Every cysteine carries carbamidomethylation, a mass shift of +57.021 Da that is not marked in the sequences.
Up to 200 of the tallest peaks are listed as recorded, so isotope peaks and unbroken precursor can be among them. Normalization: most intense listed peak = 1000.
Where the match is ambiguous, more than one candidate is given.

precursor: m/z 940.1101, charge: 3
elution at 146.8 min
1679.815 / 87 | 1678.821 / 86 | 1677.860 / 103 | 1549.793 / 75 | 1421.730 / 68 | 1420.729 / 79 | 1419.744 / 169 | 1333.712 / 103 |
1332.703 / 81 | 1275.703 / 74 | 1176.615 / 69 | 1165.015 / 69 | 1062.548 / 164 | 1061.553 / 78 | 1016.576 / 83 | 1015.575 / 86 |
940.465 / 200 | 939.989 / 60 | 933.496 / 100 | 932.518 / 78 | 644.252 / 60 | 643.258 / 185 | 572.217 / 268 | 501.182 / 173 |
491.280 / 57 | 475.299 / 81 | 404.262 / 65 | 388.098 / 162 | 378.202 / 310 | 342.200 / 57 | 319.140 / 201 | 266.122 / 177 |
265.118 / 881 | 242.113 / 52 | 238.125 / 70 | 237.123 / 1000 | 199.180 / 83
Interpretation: TYLLDGSCMVEESGTLESQ[Deamidated]LEATKR, toss-up; TYLLDGSCMVEESGTLESQLEATKR isolated at M+1, long shot
Either deamidation, or the instrument picked a heavier isotope.
Observed mass: 2817.308 Da
Identified fragments under the best match:
237.123,a(2)
265.118,b(2)
378.202,b(3)
266.122,b(2) 13C
1062.548,y(9)
1333.712,y(12)
933.496,y(8)
1679.815,y(15) 13C
1678.821,y(15)
475.299,y(4)
1420.729,y(13)
1549.793,y(14)
238.125,a(2) 13C
1421.730,y(13) 13C
404.262,y(3)
491.280,b(4)
342.200,LLD internal

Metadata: The sample analysed here came from Mus musculus. Recorded for this sample: material: whole brain lysate immunoprecipitate; treatment: control IgG IP; extract: gel plug in-gel tryptic digest. The protease used was trypsin. Data were collected on Q Exactive Plus.